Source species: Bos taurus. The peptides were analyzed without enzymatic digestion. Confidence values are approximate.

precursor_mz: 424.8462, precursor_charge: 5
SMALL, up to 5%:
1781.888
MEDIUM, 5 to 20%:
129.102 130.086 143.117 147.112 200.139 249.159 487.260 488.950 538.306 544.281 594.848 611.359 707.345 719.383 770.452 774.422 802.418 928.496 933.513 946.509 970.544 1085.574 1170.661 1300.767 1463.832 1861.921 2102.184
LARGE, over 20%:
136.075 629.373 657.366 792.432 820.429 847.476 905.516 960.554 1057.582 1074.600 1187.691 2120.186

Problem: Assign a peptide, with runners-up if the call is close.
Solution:
- RKSDGIYIINLKRTWEK	99%

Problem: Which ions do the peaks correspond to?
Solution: 129.102 (y1-H2O), 130.086 (y1-NH3), 136.075 (imm(Y)), 147.112 (y1), 487.260 (b4), 544.281 (b5), 629.373 (a6), 657.366 (b6), 719.383 (y5), 770.452 (b13-H2O++), 792.432 (a7), 802.418 (b7-H2O), 820.429 (b7), 847.476 (y6), 905.516 (a8), 933.513 (b8), 960.554 (y7), 1057.582 (y8-NH3), 1074.600 (y8), 1170.661 (y9-NH3), 1187.691 (y9), 1300.767 (y10), 1463.832 (y11), 2120.186 (prec)

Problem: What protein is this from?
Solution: Small ribosomal subunit protein uS2 (RPSA, P26452), residues 41 to 57 (shared; other genes: 1).